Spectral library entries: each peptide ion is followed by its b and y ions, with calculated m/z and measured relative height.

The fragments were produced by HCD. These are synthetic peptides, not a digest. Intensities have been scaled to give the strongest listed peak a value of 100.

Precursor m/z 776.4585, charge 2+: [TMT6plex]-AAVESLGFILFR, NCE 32
175.119 87 y1
301.207 96 b1
322.187 12 y2
372.244 89 b2
435.271 15 y3
471.313 74 b3
548.355 12 y4
600.355 69 b4
687.387 40 b5
695.424 7 y5
752.445 45 y6
800.472 36 b6
857.493 78 b7
865.529 20 y7
952.561 81 y8
1004.561 100 b8
1081.604 87 y9
1117.646 69 b9
1180.672 67 y10
1230.729 46 b10
1251.710 100 y11
1377.798 27 b11

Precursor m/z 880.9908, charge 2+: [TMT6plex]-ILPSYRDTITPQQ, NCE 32
147.076 8 y1
275.135 7 y2
343.254 100 b1
372.188 74 y3
456.338 93 b2
473.235 16 y4
480.297 3 b6²⁺
537.811 24 b7²⁺
553.391 1 b3
588.335 7 b8²⁺
640.423 3 b4
644.877 8 b9²⁺
687.367 3 y6
695.401 27 b10²⁺
743.927 4 b11²⁺
803.486 3 b5
807.956 44 b12²⁺
958.495 2 y8
959.588 2 b6
1074.615 6 b7
1121.559 3 y9
1175.662 3 b8
1208.591 5 y10
1288.746 8 b9
1305.643 86 y11
1389.794 25 b10
1418.727 45 y12
1614.905 2 b12

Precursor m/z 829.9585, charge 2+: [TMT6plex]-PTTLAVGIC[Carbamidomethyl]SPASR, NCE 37
175.119 68 y1
262.151 6 y2
428.271 36 b2
430.241 39 y4
517.273 17 y5
529.318 63 b3
642.402 66 b4
677.304 19 y6
713.440 100 b5
790.388 9 y7
812.508 67 b6
847.409 56 y8
869.529 63 b7
946.477 38 y9
982.613 19 b8
1017.515 57 y10
1130.599 29 y11
1142.644 11 b9
1229.676 13 b10
1231.646 19 y12
1332.694 12 y13
1484.798 10 b13

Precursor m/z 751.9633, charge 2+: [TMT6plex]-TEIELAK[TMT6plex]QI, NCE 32
331.218 27 b1
460.260 55 b2
573.345 27 b3
617.418 31 y3
622.387 77 b7²⁺
686.416 100 b8²⁺
702.387 50 b4
801.540 34 y5
815.471 30 b5
886.508 22 b6
930.582 26 y6
1043.666 22 y7
1172.709 18 y8

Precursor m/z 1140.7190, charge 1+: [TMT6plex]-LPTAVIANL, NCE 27
246.145 1 y2
317.182 1 y3
343.254 58 b1
430.266 2 y4
440.307 3 b2
529.334 1 y5
541.355 13 b3
612.392 40 b4
711.460 98 b5
798.472 50 y8
824.544 100 b6
895.581 67 b7
1009.624 36 b8

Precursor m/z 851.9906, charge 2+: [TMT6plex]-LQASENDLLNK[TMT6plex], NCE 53
343.254 100 b1
376.276 21 y1
471.313 69 b2
490.319 13 y2
542.350 20 b3
603.403 5 y3
629.382 10 b4
758.425 6 b5
872.468 2 b6
987.494 12 b7

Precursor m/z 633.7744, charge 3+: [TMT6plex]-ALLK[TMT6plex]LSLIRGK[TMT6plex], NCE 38
295.203 5 y3²⁺
301.207 100 b1
351.745 13 y4²⁺
376.276 39 y1
408.287 15 y5²⁺
414.291 63 b2
433.297 81 y2
442.820 42 b4²⁺
451.803 10 y6²⁺
499.362 25 b5²⁺
508.345 15 y7²⁺
527.375 40 b3
542.878 40 b6²⁺
589.398 13 y3
599.420 44 b7²⁺
655.962 35 b8²⁺
686.974 35 y8²⁺
702.482 11 y4
734.013 27 b9²⁺
743.516 58 y9²⁺
762.524 7 b10²⁺
800.058 82 y10²⁺
815.566 6 y5
884.633 13 b4
902.598 19 y6
1015.683 16 y7

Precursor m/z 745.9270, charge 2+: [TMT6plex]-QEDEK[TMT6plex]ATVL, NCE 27
358.229 10 b1
487.271 8 b2
544.803 8 b5²⁺
580.322 18 b6²⁺
602.298 31 b3
630.845 41 b7²⁺
680.380 100 b8²⁺
731.341 6 b4
760.513 6 y5
889.556 19 y6
1004.583 4 y7
1133.625 5 y8

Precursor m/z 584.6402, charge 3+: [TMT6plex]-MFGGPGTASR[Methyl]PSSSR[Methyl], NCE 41
189.135 50 y1
274.145 9 y5²⁺
276.167 5 y2
361.211 32 b1
363.199 7 y3
438.238 2 y8²⁺
450.231 11 y4
508.279 16 b2
517.273 4 y10²⁺
547.283 100 y5
565.301 20 b3
565.799 7 y11²⁺
594.310 14 y12²⁺
603.319 2 b10²⁺
622.322 76 b4
622.821 15 y13²⁺
696.355 36 y14²⁺
776.396 20 b6
782.393 7 b14²⁺
877.444 8 b7
948.481 5 b8
1035.513 4 b9

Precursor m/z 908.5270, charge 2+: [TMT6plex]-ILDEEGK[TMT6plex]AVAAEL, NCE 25
343.254 20 b1
456.338 7 b2
571.365 37 b3
622.369 8 b7²⁺
657.887 19 b8²⁺
700.408 7 b4
707.421 55 b9²⁺
742.940 47 b10²⁺
778.458 47 b11²⁺
829.450 15 b5
842.980 100 b12²⁺
987.604 9 y8
1245.689 24 y10
1360.716 6 y11
1473.800 8 y12

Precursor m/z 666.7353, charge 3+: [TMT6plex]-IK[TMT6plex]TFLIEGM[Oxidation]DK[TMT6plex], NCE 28
319.673 3 y3²⁺
343.254 6 b1
348.183 3 y4²⁺
350.760 6 b2²⁺
376.276 35 y1
401.284 8 b3²⁺
412.705 3 y5²⁺
469.247 3 y6²⁺
474.818 37 b4²⁺
491.303 13 y2
531.360 79 b5²⁺
587.902 89 b6²⁺
652.423 100 b7²⁺
680.934 23 b8²⁺
695.360 30 y4
754.452 7 b9²⁺
811.965 15 b10²⁺
824.402 17 y5
828.476 3 y10²⁺
937.486 6 y6
948.628 2 b4
1050.570 3 y7
1061.712 4 b5
1174.796 3 b6

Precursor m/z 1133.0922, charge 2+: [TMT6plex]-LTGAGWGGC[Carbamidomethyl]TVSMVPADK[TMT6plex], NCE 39
343.254 24 b1
376.276 62 y1
444.302 15 b2
491.303 11 y2
501.323 15 b3
562.340 4 y3
572.361 21 b4
629.382 24 b5
659.393 100 y4
758.461 11 y5
815.461 13 b6
872.483 9 b7
889.501 4 y6
929.504 7 b8
976.534 10 y7
1075.602 2 y8
1089.535 7 b9
1176.650 2 y9
1190.583 8 b10
1289.651 8 b11
1376.683 10 b12
1393.702 1 y11
1450.723 3 y12
1507.724 5 b13
1606.792 4 b14

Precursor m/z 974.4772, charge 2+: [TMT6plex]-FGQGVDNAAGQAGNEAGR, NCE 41
175.119 61 y1
232.140 20 y2
303.178 100 y3
377.239 92 b1
432.220 21 y4
434.260 69 b2
546.263 15 y5
562.319 68 b3
603.284 33 y6
619.340 73 b4
674.322 31 y7
718.409 35 b5
802.380 8 y8
833.435 90 b6
859.402 32 y9
930.439 33 y10
947.478 44 b7
1001.476 26 y11
1018.516 30 b8
1089.553 18 b9
1115.519 98 y12
1146.574 12 b10
1230.546 15 y13
1274.633 7 b11
1329.614 5 y14
1386.636 13 y15
1571.716 9 y17

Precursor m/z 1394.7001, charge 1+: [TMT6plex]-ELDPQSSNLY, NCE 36
359.213 31 b1
472.297 15 b2
587.324 100 b3
684.377 2 b4
808.384 1 y7
812.435 7 b5
899.467 4 b6
986.499 2 b7
1100.542 6 b8
1213.626 1 b9